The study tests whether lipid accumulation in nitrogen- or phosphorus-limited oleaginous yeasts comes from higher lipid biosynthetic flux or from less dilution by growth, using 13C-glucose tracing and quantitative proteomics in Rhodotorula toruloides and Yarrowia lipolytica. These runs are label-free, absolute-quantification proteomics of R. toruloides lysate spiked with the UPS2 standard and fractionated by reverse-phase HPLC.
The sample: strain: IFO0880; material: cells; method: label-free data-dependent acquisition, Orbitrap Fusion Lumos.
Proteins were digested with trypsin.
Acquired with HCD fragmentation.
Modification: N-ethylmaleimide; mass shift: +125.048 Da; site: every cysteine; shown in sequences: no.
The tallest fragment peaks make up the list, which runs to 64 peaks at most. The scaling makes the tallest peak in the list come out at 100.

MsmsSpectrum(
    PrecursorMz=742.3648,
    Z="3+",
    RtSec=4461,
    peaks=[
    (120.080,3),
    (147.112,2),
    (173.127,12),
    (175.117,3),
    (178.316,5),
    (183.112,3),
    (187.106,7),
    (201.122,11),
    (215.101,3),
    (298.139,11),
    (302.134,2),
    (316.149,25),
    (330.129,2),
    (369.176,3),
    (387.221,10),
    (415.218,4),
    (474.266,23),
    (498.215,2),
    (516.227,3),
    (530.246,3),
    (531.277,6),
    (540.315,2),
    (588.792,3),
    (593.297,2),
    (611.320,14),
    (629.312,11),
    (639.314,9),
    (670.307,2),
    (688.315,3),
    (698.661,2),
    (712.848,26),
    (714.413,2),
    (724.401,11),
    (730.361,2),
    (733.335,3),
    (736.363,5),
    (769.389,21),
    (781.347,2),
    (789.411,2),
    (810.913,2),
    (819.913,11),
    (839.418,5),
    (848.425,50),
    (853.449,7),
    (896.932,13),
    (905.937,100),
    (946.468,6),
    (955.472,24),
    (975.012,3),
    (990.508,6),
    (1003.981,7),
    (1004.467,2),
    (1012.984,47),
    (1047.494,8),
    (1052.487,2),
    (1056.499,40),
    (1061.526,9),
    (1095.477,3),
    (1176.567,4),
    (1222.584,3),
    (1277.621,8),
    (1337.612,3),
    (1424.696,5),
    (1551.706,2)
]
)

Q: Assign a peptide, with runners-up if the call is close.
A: LSDVDGTLFTDAHELHPTTR (prob. 0.99)

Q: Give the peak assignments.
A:
905.937,y(16)(2+)
848.425,y(15)(2+)
1012.984,y(18)(2+)
1056.499,y(19)(2+)
712.848,y(12)(2+)
316.149,b(3)
955.472,y(17)(2+)
474.266,y(4)
769.389,y(13)(2+)
611.320,y(5)
896.932,y(16)-H2O(2+)
173.127,a(2)
201.122,b(2)
819.913,y(14)(2+)
724.401,y(6)
298.139,b(3)-H2O
387.221,a(4)
639.314,y(11)(2+)
1277.621,y(11)
1047.494,y(19)-H2O(2+)
1003.981,y(18)-H2O(2+)
853.449,y(7)
187.106,int. DV-CO
531.277,y(9)(2+)
990.508,y(8)
946.468,y(17)-H2O(2+)
1424.696,y(12)
736.363,prec-H2O(3+)
839.418,y(15)-H2O(2+)
1176.567,y(10)
415.218,b(4)
215.101,int. DV
530.246,b(5)
120.080,immonium F
588.792,y(10)(2+)
175.117,y(1)
688.315,b(7)
183.112,b(2)-H2O
810.913,y(14)-H2O(2+)
330.129,int. DVD
670.307,b(7)-H2O
302.134,int. SDV
1004.467,y(18)-NH3(2+)